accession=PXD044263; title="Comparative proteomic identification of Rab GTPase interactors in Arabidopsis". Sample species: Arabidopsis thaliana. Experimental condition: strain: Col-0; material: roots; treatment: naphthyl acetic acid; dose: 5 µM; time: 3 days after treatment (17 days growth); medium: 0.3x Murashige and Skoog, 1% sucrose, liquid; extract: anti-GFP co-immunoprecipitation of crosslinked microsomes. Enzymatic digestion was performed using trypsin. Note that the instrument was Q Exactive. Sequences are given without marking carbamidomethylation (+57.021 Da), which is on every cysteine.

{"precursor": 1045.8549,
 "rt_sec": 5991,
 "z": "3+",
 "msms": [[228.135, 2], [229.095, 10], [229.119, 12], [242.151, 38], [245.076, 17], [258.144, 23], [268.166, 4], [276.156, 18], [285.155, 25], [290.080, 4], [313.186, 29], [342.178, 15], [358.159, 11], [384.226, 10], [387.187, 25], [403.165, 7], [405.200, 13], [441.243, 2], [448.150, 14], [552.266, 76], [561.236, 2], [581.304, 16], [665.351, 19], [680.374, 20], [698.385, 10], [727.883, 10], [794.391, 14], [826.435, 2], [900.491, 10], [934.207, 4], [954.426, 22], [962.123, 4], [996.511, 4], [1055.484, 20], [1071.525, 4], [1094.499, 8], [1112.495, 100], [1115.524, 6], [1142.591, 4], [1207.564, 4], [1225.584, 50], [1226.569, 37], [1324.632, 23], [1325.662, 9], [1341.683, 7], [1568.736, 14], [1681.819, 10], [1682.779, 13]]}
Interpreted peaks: y2 +EK at 276.16; y3 +E at 405.20; y4 +F at 552.27; y5 +I at 665.35; y6 +E at 794.39; y7 +C at 954.43; y8 +T at 1055.48; y9 +G at 1112.50; y10 +L at 1225.58; y11 +V at 1324.63; y13 +DE at 1568.74; y14 +I at 1681.82; b3 +VAA at 242.15; b4 +A at 313.19; b5 +A at 384.23; b6 +G at 441.24; b9 +GTV at 698.39; b10 +Q at 826.44; b15 at 1341.68; y2-H2O at 258.14; y3-H2O at 387.19; y9-H2O at 1094.50; y10-H2O at 1207.56; b8-H2O at 581.30; b9-H2O at 680.37; b12-H2O at 996.51; int(VQ) at 228.14; int(NN) at 229.10; int(ID) at 229.12; int(DE) at 245.08; int(AAAA) at 285.16; int(CE) at 290.08; int(NNI) at 342.18; int(IDE) at 358.16; int(CEI) at 403.17; int(GTCE) at 448.15
Putative peptide: VAAAAGGTVQTSVNNIIDEVLGTCEIFEEK [very high, 99%]
Formula: C134H219N35O49S; Calculated mass: 3134.5442 Da; Bonds covered: 19 of 29; Observed mass: 3134.543 Da